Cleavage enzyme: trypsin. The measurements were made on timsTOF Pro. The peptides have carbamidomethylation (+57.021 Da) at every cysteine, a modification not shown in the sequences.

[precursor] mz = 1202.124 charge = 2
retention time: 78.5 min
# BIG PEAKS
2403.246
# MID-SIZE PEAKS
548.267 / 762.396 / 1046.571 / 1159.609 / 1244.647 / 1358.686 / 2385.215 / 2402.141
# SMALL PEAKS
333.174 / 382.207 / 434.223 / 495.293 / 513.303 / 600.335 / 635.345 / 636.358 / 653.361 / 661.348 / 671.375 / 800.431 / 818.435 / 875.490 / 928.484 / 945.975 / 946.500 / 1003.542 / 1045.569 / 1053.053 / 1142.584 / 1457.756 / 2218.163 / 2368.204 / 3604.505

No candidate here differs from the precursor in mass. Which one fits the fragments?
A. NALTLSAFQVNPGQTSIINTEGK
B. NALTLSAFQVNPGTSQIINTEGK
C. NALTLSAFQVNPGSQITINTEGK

Best fit: C
Matched b and y ion counts: 17 for A, 17 for B and 20 for C.

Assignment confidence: 0.99
Assigned peaks:
2403.25,parent
1244.65,y12
548.27,y5
1159.61,b11
762.40,y7
1358.69,y13
946.50,b9
818.44,b8
653.36,b7-H2O
1045.57,b10
661.35,y6
1457.76,y14
434.22,y4
495.29,b5-H2O
671.38,b7
600.34,b6
875.49,y8
513.30,b5
1142.58,b11-NH3
1053.05,y20²⁺
2218.16,y21
800.43,b8-H2O
1003.54,y9
333.17,y3
382.21,b4-H2O
945.98,y18²⁺
928.48,b9-H2O